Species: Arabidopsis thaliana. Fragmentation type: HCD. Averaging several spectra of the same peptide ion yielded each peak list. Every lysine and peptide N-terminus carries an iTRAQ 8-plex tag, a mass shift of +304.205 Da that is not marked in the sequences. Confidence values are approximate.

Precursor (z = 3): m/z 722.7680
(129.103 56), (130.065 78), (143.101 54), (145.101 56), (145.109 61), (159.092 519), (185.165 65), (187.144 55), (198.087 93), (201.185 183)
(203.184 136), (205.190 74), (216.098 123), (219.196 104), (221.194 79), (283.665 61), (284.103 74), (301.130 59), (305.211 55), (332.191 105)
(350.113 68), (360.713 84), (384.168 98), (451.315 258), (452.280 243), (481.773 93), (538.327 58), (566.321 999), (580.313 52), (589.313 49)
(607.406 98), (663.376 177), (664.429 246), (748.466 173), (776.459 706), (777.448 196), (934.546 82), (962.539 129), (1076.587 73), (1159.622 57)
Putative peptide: FNPLWNTLVLGGVK (99%)
Modified residues: only the fixed ones
Elemental formula: C89[13C]14H164N24[15N]2O24
Taxon: Arabidopsis thaliana
Peak annotations: 159.092 -> immonium W | 198.087 -> internal NT-H2O | 216.098 -> internal NT | 301.130 -> internal WN | 305.211 -> cleaved tag | 451.315 -> y1 | 452.280 -> b1 | 538.327 -> a2 | 566.321 -> b2 | 607.406 -> y3 | 663.376 -> b3 | 664.429 -> y4 | 748.466 -> a4 | 776.459 -> b4 | 934.546 -> a5 | 962.539 -> b5 | 1076.587 -> b6 | 1159.622 -> b7-H2O